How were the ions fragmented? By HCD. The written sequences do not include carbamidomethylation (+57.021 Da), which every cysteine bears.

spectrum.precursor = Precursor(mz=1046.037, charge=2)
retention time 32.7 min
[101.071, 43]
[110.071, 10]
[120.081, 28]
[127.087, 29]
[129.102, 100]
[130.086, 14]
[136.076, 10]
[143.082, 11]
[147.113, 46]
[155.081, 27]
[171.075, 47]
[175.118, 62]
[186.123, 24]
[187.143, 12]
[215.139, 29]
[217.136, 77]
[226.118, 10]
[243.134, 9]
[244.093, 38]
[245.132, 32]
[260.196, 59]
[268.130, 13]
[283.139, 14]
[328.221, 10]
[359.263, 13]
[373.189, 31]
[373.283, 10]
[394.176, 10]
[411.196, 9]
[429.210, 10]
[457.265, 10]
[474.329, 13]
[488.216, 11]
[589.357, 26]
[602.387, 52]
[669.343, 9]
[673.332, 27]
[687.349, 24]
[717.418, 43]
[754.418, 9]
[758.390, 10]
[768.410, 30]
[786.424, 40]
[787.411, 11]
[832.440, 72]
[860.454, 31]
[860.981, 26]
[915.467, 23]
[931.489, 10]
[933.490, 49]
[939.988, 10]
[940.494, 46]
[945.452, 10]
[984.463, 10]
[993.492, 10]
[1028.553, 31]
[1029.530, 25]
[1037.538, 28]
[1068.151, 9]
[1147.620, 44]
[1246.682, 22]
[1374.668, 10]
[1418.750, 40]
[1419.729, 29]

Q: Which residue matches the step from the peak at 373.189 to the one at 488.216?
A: The residue mass of aspartate (D) is 115.027, which matches the gap of 115.027.

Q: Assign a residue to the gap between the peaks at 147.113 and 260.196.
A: The separation is 113.083, consistent with leucine or isoleucine (L/I) at residue mass 113.084.

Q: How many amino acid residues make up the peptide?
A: 20 residues.

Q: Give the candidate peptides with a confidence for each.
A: MIQDGKGDVTITN[+0.9840]DGATILK
Estimated confidence: very strong

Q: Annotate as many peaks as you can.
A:
- 147.113: y1
- 260.196: y2
- 373.283: y3
- 474.329: y4
- 602.387: y6
- 717.418: y7
- 832.440: y8
- 933.490: y9
- 1147.620: y11
- 1246.682: y12
- 1418.750: y14
- 245.132: b2
- 373.189: b3
- 488.216: b4
- 673.332: b6
- 1374.668: b13
- 129.102: y1-H2O
- 130.086: y1-NH3
- 915.467: y9-H2O
- 1028.553: y10-H2O
- 217.136: a2
- 186.123: int GK
- 187.143: int TI-CO
- 215.139: int TI
- 244.093: int QD
- 328.221: int TIL
- 429.210: int QDGK
- 101.071: immonium Q